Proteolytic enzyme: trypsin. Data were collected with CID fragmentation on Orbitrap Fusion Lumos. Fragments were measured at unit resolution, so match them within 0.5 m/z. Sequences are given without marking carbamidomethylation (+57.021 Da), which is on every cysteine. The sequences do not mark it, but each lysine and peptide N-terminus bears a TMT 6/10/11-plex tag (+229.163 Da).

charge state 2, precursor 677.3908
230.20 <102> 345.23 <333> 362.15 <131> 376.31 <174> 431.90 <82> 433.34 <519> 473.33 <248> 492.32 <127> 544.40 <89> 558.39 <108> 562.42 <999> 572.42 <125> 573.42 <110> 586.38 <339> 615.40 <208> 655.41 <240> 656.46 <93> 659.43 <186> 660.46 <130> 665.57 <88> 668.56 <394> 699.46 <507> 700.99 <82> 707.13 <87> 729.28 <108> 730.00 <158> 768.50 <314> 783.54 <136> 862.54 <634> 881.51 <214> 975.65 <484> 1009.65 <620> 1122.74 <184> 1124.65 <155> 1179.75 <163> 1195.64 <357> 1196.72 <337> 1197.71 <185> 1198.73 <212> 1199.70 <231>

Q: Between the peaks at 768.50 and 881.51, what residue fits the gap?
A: Peak-to-peak difference 113.01; matches leucine or isoleucine (L/I), residue mass 113.08.

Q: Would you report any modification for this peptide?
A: Negative.

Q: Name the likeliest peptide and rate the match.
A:
#1 DQILYLFGR (secure, 99%)

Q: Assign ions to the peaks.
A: {"492.32": "y4", "655.41": "y5", "768.50": "y6", "881.51": "y7", "1009.65": "y8", "345.23": "b1", "473.33": "b2", "586.38": "b3", "699.46": "b4", "862.54": "b5", "975.65": "b6", "1122.74": "b7", "1179.75": "b8", "362.15": "y3-NH3", "558.39": "a3", "668.56": "precursor-H2O 2+", "656.46": "y5 isotope"}